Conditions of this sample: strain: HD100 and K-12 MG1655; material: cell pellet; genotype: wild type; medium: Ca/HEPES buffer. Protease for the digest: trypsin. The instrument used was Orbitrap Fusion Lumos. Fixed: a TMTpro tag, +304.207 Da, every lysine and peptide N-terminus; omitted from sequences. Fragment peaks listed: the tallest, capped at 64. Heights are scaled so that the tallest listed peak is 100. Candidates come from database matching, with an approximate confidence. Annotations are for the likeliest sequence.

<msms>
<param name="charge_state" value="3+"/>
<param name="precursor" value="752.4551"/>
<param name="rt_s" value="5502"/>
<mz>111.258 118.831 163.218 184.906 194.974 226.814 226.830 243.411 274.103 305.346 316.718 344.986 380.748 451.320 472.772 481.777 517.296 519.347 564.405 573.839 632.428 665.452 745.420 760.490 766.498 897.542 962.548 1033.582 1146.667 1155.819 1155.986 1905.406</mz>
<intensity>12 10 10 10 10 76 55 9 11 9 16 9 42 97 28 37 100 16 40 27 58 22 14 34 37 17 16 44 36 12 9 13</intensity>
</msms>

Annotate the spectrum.
451.320 is y1 +K; 564.405 is y2 +I; 665.452 is y3 +T; 766.498 is y4 +T; 897.542 is y5 +M; 519.347 is b2 +TL; 632.428 is b3 +I; 760.490 is b4 +Q; 962.548 is b6 +SD; 1033.582 is b7 +A; 1146.667 is b8 +L; 274.103 is int SDA

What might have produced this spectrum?
TLIQSDALIVMTTIK (0.99)

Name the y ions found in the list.
y1, y2, y3, y4 and y5.

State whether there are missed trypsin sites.
No missed sites.

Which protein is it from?
Uncharacterized protein (Bd0183, Q6MRA8), residues 176 to 190.

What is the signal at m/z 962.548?
That's b6 at m/z 962.548, in other words the first 6 residues (TLIQSD), charge 1+.